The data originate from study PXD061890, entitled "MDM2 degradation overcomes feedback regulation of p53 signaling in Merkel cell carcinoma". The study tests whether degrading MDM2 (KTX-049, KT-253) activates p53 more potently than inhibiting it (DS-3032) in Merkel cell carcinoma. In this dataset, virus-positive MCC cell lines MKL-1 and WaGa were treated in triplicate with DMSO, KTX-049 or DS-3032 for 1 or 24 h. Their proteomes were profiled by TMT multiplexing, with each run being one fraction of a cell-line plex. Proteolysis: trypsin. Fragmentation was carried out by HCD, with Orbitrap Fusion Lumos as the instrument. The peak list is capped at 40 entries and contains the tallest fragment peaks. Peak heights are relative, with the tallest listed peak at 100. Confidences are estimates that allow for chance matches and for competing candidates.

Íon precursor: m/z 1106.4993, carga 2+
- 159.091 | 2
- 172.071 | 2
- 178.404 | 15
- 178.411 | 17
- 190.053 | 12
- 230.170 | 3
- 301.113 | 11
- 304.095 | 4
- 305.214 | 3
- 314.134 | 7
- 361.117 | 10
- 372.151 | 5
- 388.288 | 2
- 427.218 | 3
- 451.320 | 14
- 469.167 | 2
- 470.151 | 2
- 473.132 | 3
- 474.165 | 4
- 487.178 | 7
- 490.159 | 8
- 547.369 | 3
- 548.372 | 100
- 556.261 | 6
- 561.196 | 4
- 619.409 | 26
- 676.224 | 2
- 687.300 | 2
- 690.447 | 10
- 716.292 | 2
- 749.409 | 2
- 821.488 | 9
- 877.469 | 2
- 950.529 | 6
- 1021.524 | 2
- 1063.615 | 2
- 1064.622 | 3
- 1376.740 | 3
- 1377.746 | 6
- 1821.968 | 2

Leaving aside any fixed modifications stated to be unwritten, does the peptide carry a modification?
Yep: acetylation on the N-terminus, oxidation on M1, carbamidomethylation on C7 and a TMTpro tag on K17.

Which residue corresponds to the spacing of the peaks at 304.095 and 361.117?
For a gap of 57.022, the match is glycine (G), with residue mass 57.021.

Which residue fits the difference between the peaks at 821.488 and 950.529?
The gap is 129.041, which matches glutamate (E), residue mass 129.043.

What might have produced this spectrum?
(+42.01)-M(+15.99)NGEADC(+57.02)PTDLEMAAPK(+304.21)
Confidence: 0.99

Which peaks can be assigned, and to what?
172.071 int NG, 190.053 b1, 301.113 int NGE, 304.095 b2, 305.214 intact tag, 314.134 int PTD, 361.117 b3, 372.151 int NGEA, 427.218 int PTDL, 451.320 y1, 473.132 b4-NH3, 474.165 int DC(+57.02)PT, 490.159 b4, 548.372 y2, 556.261 int PTDLE, 561.196 b5, 619.409 y3, 676.224 b6, 687.300 int PTDLEM, 690.447 y4, 821.488 y5, 950.529 y6, 1063.615 y7, 1064.622 y7 isotope, 1376.740 y10

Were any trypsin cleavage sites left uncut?
Missed sites: 0.

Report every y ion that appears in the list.
y1, y2, y3, y4, y5, y6, y7 and y10.

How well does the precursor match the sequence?
The m/z calculates to 1106.4982, so the error is +1.0 ppm.